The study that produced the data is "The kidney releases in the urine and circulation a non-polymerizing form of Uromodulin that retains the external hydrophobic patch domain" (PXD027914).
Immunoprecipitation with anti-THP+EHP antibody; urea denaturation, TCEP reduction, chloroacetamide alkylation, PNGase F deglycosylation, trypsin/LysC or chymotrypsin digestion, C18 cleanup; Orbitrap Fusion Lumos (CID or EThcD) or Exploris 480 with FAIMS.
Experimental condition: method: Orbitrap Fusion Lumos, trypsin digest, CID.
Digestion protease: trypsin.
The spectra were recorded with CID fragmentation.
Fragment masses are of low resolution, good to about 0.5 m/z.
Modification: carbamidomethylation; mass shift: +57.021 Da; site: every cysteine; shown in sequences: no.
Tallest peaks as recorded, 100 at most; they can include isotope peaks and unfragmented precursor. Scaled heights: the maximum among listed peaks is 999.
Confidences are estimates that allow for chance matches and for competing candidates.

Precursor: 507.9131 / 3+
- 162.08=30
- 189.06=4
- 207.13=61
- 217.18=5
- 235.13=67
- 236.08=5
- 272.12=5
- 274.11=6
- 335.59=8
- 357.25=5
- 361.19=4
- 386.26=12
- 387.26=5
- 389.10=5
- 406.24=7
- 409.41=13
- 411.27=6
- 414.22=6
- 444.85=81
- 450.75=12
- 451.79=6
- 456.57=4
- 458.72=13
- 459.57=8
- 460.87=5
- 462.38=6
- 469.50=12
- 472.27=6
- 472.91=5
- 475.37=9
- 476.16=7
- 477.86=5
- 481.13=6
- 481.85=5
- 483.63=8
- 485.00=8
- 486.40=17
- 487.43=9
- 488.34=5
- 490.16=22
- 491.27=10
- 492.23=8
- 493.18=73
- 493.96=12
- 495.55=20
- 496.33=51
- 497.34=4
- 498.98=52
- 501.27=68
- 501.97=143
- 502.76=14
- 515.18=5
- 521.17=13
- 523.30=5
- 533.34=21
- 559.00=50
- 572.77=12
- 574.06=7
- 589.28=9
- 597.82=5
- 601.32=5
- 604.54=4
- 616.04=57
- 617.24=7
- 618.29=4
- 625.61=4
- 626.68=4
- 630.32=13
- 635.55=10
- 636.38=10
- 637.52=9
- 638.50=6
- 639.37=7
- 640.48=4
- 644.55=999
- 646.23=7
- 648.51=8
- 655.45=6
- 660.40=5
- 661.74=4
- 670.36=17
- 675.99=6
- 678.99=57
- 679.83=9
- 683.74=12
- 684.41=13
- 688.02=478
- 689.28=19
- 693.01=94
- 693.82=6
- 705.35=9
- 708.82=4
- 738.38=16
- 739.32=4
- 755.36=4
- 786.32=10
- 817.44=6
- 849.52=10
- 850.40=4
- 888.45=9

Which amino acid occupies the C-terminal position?
Arginine, i.e. R.

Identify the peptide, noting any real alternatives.
FSGNDIAFHFNPR
How sure: 0.99

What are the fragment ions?
207.13 is a2; 235.13 is b2; 444.85 is y7(2+); 501.27 is y8(2+); 533.34 is y4; 559.00 is y9(2+); 616.04 is y10(2+); 644.55 is y11(2+); 678.99 is y12-18(2+); 688.02 is y12(2+)

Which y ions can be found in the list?
y4, y7, y8, y9, y10, y11 and y12.

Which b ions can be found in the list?
b2.

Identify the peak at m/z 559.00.
The ion y9(2+) accounts for m/z 559.00: the last 9 residues (DIAFHFNPR), charge 2+.

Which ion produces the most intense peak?
The ion y11(2+) accounts for m/z 644.55: the last 11 residues (GNDIAFHFNPR), charge 2+.